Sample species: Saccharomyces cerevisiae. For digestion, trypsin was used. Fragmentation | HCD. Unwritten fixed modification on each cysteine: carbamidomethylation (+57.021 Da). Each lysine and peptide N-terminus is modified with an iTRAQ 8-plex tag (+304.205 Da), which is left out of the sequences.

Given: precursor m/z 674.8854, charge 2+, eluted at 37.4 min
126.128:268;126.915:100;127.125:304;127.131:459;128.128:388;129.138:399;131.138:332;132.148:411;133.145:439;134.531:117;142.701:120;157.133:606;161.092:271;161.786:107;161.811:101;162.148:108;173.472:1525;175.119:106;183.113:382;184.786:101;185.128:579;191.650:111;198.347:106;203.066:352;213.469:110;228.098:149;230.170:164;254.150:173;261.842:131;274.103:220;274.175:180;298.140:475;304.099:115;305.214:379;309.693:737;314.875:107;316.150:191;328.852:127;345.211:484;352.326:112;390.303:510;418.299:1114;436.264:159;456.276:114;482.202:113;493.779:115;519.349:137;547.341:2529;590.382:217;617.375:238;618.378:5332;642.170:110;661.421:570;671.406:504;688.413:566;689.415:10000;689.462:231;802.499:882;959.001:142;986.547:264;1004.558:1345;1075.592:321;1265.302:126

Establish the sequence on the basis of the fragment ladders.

For the precursor at m/z 674.8854 in charge state 2+, the neutral mass is 1347.756 Da.

y series, C-terminal end first, starting from the mass of water plus a proton (19.018):
y2 161.092: +142.074 = a mass that would fit A + A
y3 274.175: +113.083 = L/I
y4 345.211: +71.036 = A
The whole peptide (MH+) lies 1003.55 above the last y ion, matching a stretch of undetermined residues

b ladder from the N-terminus, baseline proton = 1.007:
b1 418.299: +417.292 = L/I with the terminal +304.21
b2 547.341: +129.042 = E
b3 618.378: +71.037 = A
b4 689.415: +71.037 = A
b5 802.499: +113.084 = L/I
b7 1004.558: +202.059 = a gap that could be A + M, or D + S
b8 1075.592: +71.034 = A
MH+ minus water minus the last b ion: 255.16 = a gap that could be R + V

Together the steps give LEAAL[202.059 Da]AL[142.074 Da], with each open stretch written as its mass. L is written for L/I.

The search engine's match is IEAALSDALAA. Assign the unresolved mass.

SD accounts for the 202.059 gap (calc. 202.059).
AA accounts for the 142.074 gap (calc. 142.074).
Whole peptide: calculated 1347.755 Da, measured 1347.756.

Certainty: secure
Labelled peaks:
- int(AL-CO), 157.133
- y2, 161.092
- int(AL), 185.128
- int(SD), 203.066
- int(SDA), 274.103
- y3, 274.175
- int(LSD-H2O), 298.140
- whole tag, 305.214
- int(LSD), 316.150
- y4, 345.211
- a1, 390.303
- b1, 418.299
- a2, 519.349
- b2, 547.341
- a3, 590.382
- b3, 618.378
- a4, 661.421
- b4-H2O, 671.406
- b4, 689.415
- b5, 802.499
- b7-H2O, 986.547
- b7, 1004.558
- b8, 1075.592